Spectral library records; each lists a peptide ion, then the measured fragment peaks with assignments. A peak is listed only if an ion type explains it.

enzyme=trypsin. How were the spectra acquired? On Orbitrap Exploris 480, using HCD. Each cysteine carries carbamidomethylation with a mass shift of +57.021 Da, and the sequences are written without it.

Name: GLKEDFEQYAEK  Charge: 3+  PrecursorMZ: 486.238
[101.071,342] = Q immonium
[102.055,640] = E immonium
[120.081,911] = F immonium
[129.103,999] = y1-H2O+
[130.087,169] = y1-NH3+
[136.076,401] = Y immonium
[143.118,537] = a2+
[147.113,356] = y1+
[171.113,124] = b2+
[258.144,179] = y2-H2O+
[276.158,141] = y2+
[347.192,280] = y3+
[510.257,487] = y4+
[543.278,307] = b5+
[620.303,101] = y5-H2O+
[621.289,341] = y5-NH3+
[635.287,81] = y10-NH3++
[638.316,259] = y5+
[643.797,97] = y10++
[690.346,320] = b6+
[749.346,119] = y6-H2O+
[767.358,130] = y6+
[819.390,110] = b7+
Assignment confidence: 99%

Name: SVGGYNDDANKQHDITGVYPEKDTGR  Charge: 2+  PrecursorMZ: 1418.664
[175.119,51] = y1+
[232.140,29] = y2+
[333.188,447] = y3+
[448.217,78] = y4+
[576.307,99] = y5+
[693.286,35] = b7+
[802.404,327] = y7+
[808.308,97] = b8+
[965.468,251] = y8+
[1015.012,212] = y18++
[1064.518,45] = y9+
[1072.528,241] = y19++
[1121.538,139] = y10+
[1130.028,30] = y20++
[1187.037,34] = y21++
[1222.603,119] = y11+
[1249.540,73] = b12+
[1325.622,96] = y24++
[1335.696,209] = y12+
[1386.610,64] = b13+
[1409.671,332] = prec-H2O++
[1410.161,999] = prec-NH3++
[1450.726,91] = y13+
[1501.631,170] = b14+
[1587.775,106] = y14+
[1614.708,64] = b15+
[1697.803,28] = y15-H2O+
[1715.816,77] = y15+
[1843.914,30] = y16+
[1871.854,82] = b18+
[2034.923,77] = b19+
[2504.121,23] = b23+
Assignment confidence: 99%

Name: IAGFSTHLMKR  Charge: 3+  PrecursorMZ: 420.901
[110.071,147] = H immonium
[120.081,502] = F immonium
[157.134,461] = a2+
[175.119,304] = y1+
[185.129,250] = b2+
[276.134,44] = int AGF
[292.131,38] = int GFS
[303.213,43] = y2+
[342.702,167] = y5++
[393.226,125] = y6++
[434.256,147] = y3+
[436.742,315] = y7++
[510.277,169] = y8++
[529.785,49] = y9-H2O++
[530.280,48] = y9-NH3++
[538.788,879] = y9++
[547.340,241] = y4+
[565.304,63] = y10-H2O++
[565.805,66] = y10-H2O++ isotope
[574.307,999] = y10++
[684.399,241] = y5+
[714.358,43] = b7+
[785.447,147] = y6+
[872.477,241] = y7+
Assignment confidence: 99%

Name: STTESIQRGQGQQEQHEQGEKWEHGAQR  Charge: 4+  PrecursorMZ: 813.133
[161.092,309] = a2+
[171.077,79] = b2-H2O+
[189.087,357] = b2+
[272.124,263] = b3-H2O+
[284.651,124] = y5++
[401.167,86] = b4-H2O+
[431.237,154] = y4+
[442.212,134] = y7++
[568.293,223] = y5+
[663.318,62] = y11++
[697.335,144] = y6+
[721.330,90] = y18+++
[727.842,97] = y12++
[766.113,527] = y26++++
[766.365,762] = y26++++ isotope
[766.616,623] = y26++++ 2nd isotope
[791.378,147] = y27++++
[791.628,280] = y27++++ isotope
[791.877,188] = y27++++ 2nd isotope
[796.373,184] = y13++
[808.634,332] = prec-H2O++++
[808.883,901] = prec-NH3++++
[809.132,999] = prec-NH3++++ isotope
[835.066,90] = y21+++
[860.403,101] = y14++
[877.748,258] = y22+++
[883.415,126] = y7+
[894.745,63] = b23+++
[915.441,245] = y23+++
[924.924,118] = y15++
[940.433,89] = b24+++
[944.453,601] = y24+++
[962.949,64] = b17++
[987.468,466] = y25+++
[1021.151,847] = y26+++
[1081.500,116] = y18++
[1088.543,62] = b10+
[1120.014,106] = b20++
[1184.062,99] = b21++
Assignment confidence: 99%

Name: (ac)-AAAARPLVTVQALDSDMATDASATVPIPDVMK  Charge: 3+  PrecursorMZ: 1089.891
[129.102,82] = y1-H2O+
[228.133,72] = a3+
[278.153,73] = y2+
[299.171,134] = int VQA
[483.267,186] = b5+
[487.792,66] = b10-H2O++
[589.301,740] = y5+
[596.346,234] = b12++
[652.888,89] = b13++
[693.410,65] = b7+
[792.472,397] = b8+
[799.438,999] = y7+
[811.432,64] = b16++
[893.524,117] = b9+
[898.506,164] = y8+
[912.467,67] = b18++
[992.589,360] = b10+
[999.554,224] = y9+
[1070.590,307] = y10+
[1120.650,241] = b11+
[1157.626,173] = y11+
[1191.688,188] = b12+
[1228.660,115] = y12+
[1304.769,221] = b13+
[1343.685,113] = y13+
[1419.794,120] = b14+
[1444.736,116] = y14+
[1823.933,69] = b18+
Assignment confidence: 99%